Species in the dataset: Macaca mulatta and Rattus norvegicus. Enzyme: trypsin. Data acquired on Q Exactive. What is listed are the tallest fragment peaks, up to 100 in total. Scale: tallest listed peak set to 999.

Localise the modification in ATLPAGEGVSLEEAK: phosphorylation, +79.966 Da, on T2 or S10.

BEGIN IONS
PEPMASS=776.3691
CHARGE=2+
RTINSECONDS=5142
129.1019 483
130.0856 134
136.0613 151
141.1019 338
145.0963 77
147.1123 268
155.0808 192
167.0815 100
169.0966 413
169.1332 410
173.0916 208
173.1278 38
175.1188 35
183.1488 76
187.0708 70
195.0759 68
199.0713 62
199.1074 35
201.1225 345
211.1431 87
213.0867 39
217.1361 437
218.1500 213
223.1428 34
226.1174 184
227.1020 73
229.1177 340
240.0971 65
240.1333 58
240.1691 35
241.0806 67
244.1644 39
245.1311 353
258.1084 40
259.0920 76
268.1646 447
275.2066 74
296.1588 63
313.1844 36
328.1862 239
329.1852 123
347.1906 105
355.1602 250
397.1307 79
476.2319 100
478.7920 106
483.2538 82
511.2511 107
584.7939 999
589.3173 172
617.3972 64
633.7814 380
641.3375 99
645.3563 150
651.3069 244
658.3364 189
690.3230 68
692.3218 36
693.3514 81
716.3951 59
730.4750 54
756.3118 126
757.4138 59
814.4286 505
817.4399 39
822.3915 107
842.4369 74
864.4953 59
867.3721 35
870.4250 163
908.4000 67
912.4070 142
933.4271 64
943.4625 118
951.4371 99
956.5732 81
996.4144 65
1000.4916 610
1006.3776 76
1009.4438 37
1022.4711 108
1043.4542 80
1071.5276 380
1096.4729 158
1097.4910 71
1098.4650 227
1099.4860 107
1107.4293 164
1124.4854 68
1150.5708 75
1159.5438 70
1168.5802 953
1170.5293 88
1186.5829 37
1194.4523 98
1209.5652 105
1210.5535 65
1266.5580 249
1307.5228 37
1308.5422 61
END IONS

ATLPAGEGVS[Phospho]LEEAK, modified at S10. The evidence from y12^2 at 633.7814, y10 at 1098.4650 and y12 at 1266.5580 fits S10 and not T2.

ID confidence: secure
Annotated peaks: 147.1123: y1 | 218.1500: y2 | 347.1906: y3 | 476.2319: y4 | 589.3173: y5 | 756.3118: y6 | 912.4070: y8 | 1098.4650: y10 | 1266.5580: y12 | 633.7814: y12^2 | 690.3230: y13^2 | 173.0916: b2 | 129.1019: y1-H2O | 130.0856: y1-NH3 | 201.1225: y2-NH3 | 329.1852: y3-H2O | 658.3364: y6-H3PO4 | 757.4138: y7-H3PO4 | 814.4286: y8-H3PO4 | 943.4625: y9-H3PO4 | 1000.4916: y10-H3PO4 | 1071.5276: y11-H3PO4 | 1168.5802: y12-H3PO4 | 584.7939: y12-H3PO4^2 | 641.3375: y13-H3PO4^2 | 155.0808: b2-H2O | 268.1646: b3-H2O | 145.0963: a2 | 141.1019: PA-CO internal | 169.0966: PA internal | 183.1488: LP-CO internal | 187.0708: GE internal | 211.1431: LP internal | 226.1174: PAG internal | 240.0971: AGE-H2O internal | 241.0806: EE-H2O internal | 258.1084: AGE internal | 259.0920: EE internal | 355.1602: PAGE internal | 511.2511: PAGEGV internal